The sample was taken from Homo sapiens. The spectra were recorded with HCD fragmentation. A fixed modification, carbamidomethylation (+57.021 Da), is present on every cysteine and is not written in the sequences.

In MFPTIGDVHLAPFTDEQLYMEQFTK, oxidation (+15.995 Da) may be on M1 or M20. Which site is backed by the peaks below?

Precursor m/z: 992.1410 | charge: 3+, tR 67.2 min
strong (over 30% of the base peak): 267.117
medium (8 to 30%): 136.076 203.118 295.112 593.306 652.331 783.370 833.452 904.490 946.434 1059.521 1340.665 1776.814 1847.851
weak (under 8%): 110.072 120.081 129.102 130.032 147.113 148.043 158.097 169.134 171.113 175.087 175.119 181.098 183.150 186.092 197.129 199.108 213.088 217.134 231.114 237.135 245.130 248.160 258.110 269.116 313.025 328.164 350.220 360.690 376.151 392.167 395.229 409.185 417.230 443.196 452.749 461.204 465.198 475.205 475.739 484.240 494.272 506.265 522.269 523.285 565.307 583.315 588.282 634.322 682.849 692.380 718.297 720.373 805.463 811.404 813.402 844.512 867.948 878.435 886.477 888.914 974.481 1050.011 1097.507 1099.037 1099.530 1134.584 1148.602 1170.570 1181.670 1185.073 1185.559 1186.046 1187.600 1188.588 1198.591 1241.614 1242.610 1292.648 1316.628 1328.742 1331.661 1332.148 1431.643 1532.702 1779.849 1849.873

Supporting ion data: b2 at 295.112, y7 at 946.434 and y23++ at 1340.665. Fit: M1, not M20. The position is M1, as in M[Oxidation]FPTIGDVHLAPFTDEQLYMEQFTK.

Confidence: very strong
Peaks accounted for:
a2	267.117
y7	946.434
b2	295.112
y23++	1340.665
y14	1776.814
y6	783.370
y8	1059.521
y5	652.331
y15	1847.851
Imm-Y	136.076
int PTIGD	484.240
y3	395.229
y4	523.285
y23-NH3++	1332.148
Imm-H	110.072
y18++ M+1	1099.530
b11	1198.591
int PT	199.108
b4-H2O	475.205
Imm-F	120.081
b3-CH4SO	328.164
int PFTD	461.204
y12	1532.702
y14++	888.914
y2	248.160
y10	1316.628
b5-H2O	588.282
y4-NH3	506.265
int IG	171.113
y1-H2O	129.102
y11	1431.643
int GDVH	409.185
int FP-CO	217.134
y1	147.113
b3	392.167
y18++	1099.037
int FP	245.130
y23-H2O++	1331.661
int VHL	350.220
int PT-H2O	181.098
y5-H2O	634.322
y20++	1185.073
int VH	237.135
int EQ	258.110
y21++	1241.614
b2-CH4SO	231.114